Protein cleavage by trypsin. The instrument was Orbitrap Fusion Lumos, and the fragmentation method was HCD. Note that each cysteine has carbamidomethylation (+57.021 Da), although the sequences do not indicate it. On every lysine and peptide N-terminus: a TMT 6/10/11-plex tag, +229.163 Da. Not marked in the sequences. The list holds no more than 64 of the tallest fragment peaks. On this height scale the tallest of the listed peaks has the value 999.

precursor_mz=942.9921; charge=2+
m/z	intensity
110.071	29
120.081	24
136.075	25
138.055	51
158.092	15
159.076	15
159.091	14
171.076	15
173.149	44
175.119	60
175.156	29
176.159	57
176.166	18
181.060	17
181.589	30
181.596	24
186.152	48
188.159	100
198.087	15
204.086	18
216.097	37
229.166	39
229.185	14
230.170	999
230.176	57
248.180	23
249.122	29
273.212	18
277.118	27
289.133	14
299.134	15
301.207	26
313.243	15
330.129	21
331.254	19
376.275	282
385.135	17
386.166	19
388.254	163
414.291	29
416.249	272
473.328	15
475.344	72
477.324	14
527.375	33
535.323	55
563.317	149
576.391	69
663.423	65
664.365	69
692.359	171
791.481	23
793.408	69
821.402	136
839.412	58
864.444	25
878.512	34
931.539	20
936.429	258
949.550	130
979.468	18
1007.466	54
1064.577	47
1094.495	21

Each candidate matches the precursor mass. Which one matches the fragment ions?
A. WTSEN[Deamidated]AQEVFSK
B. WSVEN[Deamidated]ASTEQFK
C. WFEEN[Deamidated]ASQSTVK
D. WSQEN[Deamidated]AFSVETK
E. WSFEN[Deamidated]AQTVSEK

Pick C, WFEEN[Deamidated]ASQSTVK. Ion types: b and y; matched: 2 for A, 2 for B, 15 for C, 3 for D and 2 for E.

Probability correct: 99%
Labelled peaks:
120.081  F immonium
159.076  internal AS
159.091  W immonium
198.087  internal SQ-H2O
216.097  internal SQ
230.170  whole tag
249.122  internal FE-CO
277.118  internal FE
376.275  y1
388.254  a1
416.249  b1
475.344  y2
535.323  a2
563.317  b2
576.391  y3
663.423  y4
664.365  a3
692.359  b3
791.481  y5
793.408  a4
821.402  b4
878.512  y6
931.539  y7-H2O
936.429  b5
949.550  y7
979.468  a6
1007.466  b6
1064.577  y8
1094.495  b7